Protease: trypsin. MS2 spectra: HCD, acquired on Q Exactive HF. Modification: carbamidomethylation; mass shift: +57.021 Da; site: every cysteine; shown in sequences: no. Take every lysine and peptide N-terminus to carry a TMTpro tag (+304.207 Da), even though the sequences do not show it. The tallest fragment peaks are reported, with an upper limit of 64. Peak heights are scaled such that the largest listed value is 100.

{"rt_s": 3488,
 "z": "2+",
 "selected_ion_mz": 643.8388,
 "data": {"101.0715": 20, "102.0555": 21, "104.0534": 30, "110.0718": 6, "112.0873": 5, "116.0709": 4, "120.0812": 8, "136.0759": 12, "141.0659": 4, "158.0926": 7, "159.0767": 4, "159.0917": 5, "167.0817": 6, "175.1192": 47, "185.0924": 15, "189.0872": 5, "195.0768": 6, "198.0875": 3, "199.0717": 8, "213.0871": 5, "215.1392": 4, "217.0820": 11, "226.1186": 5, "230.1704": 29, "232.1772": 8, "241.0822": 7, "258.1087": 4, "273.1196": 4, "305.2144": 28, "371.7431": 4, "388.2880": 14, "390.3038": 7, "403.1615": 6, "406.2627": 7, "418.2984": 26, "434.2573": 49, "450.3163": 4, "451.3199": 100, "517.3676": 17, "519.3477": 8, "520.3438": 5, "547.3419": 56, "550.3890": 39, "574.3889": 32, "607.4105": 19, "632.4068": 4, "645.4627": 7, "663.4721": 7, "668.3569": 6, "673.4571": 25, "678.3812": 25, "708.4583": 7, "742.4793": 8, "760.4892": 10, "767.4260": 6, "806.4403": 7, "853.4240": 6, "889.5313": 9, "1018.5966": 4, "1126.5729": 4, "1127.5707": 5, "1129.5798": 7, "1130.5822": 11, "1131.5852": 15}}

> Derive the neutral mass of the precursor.
Mass (neutral) 1285.663 Da, computed as (m/z − 1.00728) × 2.

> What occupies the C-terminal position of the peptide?
That is arginine (R).

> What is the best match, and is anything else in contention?
1. EFSVMVDR | 98%

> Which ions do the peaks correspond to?
b1 (434.2573); y1 (175.1192); immonium M (104.0534); tag ion (305.2144); immonium E (102.0555); immonium F (120.0812); y1-NH3 (158.0926); a1 (406.2627); b3 (668.3569); y7 (853.4240); b4 (767.4260); immonium R-NH3 (112.0873); y2-NH3 (273.1196)

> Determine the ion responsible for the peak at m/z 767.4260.
The signal at m/z 767.4260 corresponds to b4, namely the first 4 residues (EFSV), charge 1+.